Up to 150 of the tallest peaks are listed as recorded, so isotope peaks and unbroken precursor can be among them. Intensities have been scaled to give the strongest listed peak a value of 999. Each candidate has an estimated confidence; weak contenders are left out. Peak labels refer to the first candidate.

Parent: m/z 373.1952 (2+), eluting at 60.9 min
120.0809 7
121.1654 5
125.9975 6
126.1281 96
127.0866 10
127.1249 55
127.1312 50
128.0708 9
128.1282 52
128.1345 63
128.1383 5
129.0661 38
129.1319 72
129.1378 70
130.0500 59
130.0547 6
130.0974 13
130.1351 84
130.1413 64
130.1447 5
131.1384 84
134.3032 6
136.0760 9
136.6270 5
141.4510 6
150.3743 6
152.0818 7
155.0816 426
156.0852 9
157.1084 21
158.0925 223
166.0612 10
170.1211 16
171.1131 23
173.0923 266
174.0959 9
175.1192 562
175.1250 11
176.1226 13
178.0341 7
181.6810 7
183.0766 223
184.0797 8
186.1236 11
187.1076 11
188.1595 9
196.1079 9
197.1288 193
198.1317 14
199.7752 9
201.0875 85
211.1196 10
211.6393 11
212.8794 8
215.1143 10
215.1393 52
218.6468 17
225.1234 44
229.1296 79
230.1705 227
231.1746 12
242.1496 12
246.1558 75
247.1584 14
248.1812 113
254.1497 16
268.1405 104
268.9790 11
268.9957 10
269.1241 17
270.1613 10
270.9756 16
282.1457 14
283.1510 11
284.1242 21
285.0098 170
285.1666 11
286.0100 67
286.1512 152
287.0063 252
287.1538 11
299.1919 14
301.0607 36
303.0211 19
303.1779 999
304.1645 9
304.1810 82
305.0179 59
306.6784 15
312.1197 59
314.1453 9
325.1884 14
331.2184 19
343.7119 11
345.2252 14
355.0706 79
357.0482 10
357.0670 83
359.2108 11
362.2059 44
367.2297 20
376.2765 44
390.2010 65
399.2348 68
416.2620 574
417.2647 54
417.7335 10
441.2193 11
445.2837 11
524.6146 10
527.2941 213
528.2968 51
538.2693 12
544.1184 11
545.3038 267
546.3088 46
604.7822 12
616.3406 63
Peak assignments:
y(1) +R	175.1192
y(2) +A	246.1558
y(3) +G	303.1779
y(4) +L	416.2620
y(5) +E	545.3038
b(2) +(+42.01)-AS	201.0875
y(1)-H2O	157.1084
y(1)-NH3	158.0925
y(2)-NH3	229.1296
y(3)-H2O	285.1666
y(3)-NH3	286.1512
y(4)-NH3	399.2348
y(5)-H2O	527.2941
b(2)-H2O	183.0766
b(3)-H2O	312.1197
a(2)	173.0923
GA internal	129.0661
LG internal	171.1131
LGA internal	242.1496
reporter	126.1281
reporter	127.1249
reporter	127.1312
reporter	128.1282
reporter	128.1345
reporter	128.1383
reporter	129.1319
reporter	129.1378
reporter	130.1351
reporter	130.1413
reporter	130.1447
reporter	131.1384
a(2) isotope	174.0959
y(1) isotope	176.1226
b(2)-H2O isotope	184.0797
y(2) isotope	247.1584
y(3)-NH3 isotope	287.1538
y(3) isotope	304.1810
y(4) isotope	417.2647
y(5)-H2O isotope	528.2968
y(5) isotope	546.3088
Peptide matches:
1) (+42.01)-ASELGAR [0.99]
Formula: C30H52N10O12
Precursor error: -1.0 ppm
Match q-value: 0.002
Protein match: Chromatin-remodeling ATPase INO80 (INO80, Q9ULG1)
Residues: 2-8

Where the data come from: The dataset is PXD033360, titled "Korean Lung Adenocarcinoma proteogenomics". Sample from Homo sapiens. Recorded for this sample: material: lung tissue; clinical group: never-smoker lung adenocarcinoma without EGFR or ALK alteration; extract: tryptic peptides, high-pH reversed-phase fraction, global proteome; fraction: 21. The peptides come from proteins digested with trypsin. Spectra were recorded on Q Exactive using HCD fragmentation.